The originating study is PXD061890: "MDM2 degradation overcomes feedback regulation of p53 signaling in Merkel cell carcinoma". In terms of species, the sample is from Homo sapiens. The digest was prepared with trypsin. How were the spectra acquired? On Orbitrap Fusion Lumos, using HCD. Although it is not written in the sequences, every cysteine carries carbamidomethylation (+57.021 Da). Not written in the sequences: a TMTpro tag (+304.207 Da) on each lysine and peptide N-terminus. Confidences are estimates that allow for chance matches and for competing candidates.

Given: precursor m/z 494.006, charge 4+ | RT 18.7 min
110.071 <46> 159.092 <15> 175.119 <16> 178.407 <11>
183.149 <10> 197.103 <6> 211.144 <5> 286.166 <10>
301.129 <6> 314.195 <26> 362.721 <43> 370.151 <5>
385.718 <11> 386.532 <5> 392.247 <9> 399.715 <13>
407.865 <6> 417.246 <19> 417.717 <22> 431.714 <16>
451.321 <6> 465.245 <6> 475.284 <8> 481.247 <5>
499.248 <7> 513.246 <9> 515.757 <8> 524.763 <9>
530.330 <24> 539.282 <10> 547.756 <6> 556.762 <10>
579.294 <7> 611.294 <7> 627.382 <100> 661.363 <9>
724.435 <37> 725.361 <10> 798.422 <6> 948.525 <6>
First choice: SM[+15.9949]WHYSHPPLLER
Posterior probability: 99%
Theoretical neutral mass: 1971.9950 Da | Matched intensity: 75% | Cleavages seen: 11 of 12 | Organism: Homo sapiens | Termini: one end was not made by the enzyme | Order not fixed by the main ion series: L11-E12
Ions assigned:
y1: 175.119
y3: 417.246
y4: 530.330
y5: 627.382
y5^2: 314.195
y6: 724.435
y6^2: 362.721
y8: 948.525
b1: 392.247
b2: 539.282
b3: 725.361
b4^2: 431.714
b5^2: 513.246
b6^2: 556.762
b2-CH4SO: 475.284
b3-CH4SO: 661.363
b4-CH4SO: 798.422
b6-H2O^2: 547.756
int PL-CO: 183.149
int PL: 211.144
int HY: 301.129
imm. H: 110.071
imm. W: 159.092